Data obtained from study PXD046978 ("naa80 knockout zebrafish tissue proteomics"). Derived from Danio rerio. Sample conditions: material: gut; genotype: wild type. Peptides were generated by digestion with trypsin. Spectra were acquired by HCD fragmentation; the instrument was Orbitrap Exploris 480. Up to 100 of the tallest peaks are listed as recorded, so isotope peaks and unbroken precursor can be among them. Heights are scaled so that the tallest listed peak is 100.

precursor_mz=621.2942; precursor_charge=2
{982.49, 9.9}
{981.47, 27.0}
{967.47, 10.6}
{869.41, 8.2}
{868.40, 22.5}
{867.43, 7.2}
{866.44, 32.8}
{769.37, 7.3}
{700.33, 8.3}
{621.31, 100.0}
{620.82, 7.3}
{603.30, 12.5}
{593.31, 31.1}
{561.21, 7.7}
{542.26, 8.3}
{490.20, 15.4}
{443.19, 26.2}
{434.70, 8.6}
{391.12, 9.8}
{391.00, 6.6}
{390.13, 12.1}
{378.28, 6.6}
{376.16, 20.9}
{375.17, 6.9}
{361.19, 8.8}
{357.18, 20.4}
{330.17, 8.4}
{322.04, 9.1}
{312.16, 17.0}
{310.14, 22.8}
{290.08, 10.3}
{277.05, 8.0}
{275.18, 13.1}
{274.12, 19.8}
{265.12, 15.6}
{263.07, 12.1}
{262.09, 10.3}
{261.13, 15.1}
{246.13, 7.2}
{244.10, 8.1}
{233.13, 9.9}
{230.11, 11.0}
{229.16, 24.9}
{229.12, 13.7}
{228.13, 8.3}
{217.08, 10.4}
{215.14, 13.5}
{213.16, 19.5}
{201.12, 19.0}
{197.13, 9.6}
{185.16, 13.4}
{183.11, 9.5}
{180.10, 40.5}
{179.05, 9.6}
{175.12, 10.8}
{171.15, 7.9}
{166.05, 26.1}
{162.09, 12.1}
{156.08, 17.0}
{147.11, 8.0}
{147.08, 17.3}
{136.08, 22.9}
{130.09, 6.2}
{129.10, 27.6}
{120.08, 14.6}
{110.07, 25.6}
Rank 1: IM[Oxidation]DPNIVGTEH
Confidence: 0.99
Other contenders: nothing close
Chemical formula: C52H84N14O19S
Calculated monoisotopic mass: 1240.5758 Da
Intensity explained: 21%
Bonds covered: 5 of 10
Protein match: ATP synthase subunit beta (atp5f1b, A8WGC6)
Protein positions: 396-406
Protein's organism: Danio rerio
Observed mass: 1240.574 Da
Residues the ladder does not order: I1-M2, P4-I6, G8-E10
Identified fragments:
mz,ion
156.08,y1 +H
443.19,y4 +GTE
542.26,y5 +V
866.44,y8 +PNI
981.47,y9 +D
261.13,b2 +IM[Oxidation]
376.16,b3 +D
700.33,b6 +PNI
197.13,b2-CH4SO
312.16,b3-CH4SO
233.13,a2
110.07,immonium H